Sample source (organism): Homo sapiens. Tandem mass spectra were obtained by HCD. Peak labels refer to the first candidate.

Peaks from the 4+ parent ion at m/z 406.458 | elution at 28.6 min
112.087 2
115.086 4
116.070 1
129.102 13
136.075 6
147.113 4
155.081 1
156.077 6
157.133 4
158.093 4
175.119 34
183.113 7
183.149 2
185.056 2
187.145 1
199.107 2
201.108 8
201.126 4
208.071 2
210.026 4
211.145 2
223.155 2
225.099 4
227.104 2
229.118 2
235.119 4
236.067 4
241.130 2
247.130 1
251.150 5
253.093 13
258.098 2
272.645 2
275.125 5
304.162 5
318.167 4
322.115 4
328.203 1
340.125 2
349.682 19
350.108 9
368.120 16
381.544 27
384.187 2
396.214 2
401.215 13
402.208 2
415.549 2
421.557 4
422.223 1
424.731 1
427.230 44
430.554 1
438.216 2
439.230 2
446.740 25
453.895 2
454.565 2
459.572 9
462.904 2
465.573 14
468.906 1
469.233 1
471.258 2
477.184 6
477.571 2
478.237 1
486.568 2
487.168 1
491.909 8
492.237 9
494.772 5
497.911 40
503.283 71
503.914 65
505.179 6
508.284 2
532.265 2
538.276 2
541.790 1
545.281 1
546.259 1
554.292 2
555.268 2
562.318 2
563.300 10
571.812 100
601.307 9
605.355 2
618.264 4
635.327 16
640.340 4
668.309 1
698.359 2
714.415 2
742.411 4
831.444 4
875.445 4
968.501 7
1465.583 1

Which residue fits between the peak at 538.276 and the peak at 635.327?
The gap amounts to 97.051; the matching residue is proline (P) at residue mass 97.053.

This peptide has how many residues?
Peptide length = 13 residues.

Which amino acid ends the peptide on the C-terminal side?
Arginine (R)

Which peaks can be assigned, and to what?
112.087 imm(R-NH3)
158.093 y(1)-NH3+
175.119 y(1)+
199.107 int PE-CO
201.108 y(3)++
201.126 a(2)+
223.155 int HL-CO
225.099 int DH-CO
227.104 int PE
229.118 b(2)+
235.119 int PH
247.130 int HH-CO
251.150 int HL
253.093 int DH
275.125 int HH
304.162 y(2)+
318.167 y(5)++
368.120 int DDH
381.544 y(9)+++
384.187 y(3)-NH3+
396.214 y(6)++
401.215 y(3)+
427.230 y(10)+++
446.740 y(7)++
465.573 y(11)+++
494.772 y(8)-NH3++
503.283 y(8)++
503.914 y(12)+++
505.179 int DDHH
538.276 y(4)+
563.300 y(9)-NH3++
571.812 y(9)++
618.264 b(5)+
635.327 y(5)+
640.340 y(10)++
875.445 y(7)-NH3+

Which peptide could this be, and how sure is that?
LDDHHLTRPHPER
Probability correct: 99%
Other possibilities: none

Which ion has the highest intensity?
The signal at m/z 571.812 is annotated y(9)++: the last 9 residues (HLTRPHPER), charge 2+.

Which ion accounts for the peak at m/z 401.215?
m/z: 401.215 | Ion: y(3)+ | Description: the last 3 residues (PER), charge 1+

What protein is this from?
5'-AMP-activated protein kinase catalytic subunit alpha-1 (PRKAA1, Q13131), residues 362 to 374.

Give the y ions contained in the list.
y1, y2, y3, y4, y5, y6, y7, y8, y9, y10, y11 and y12.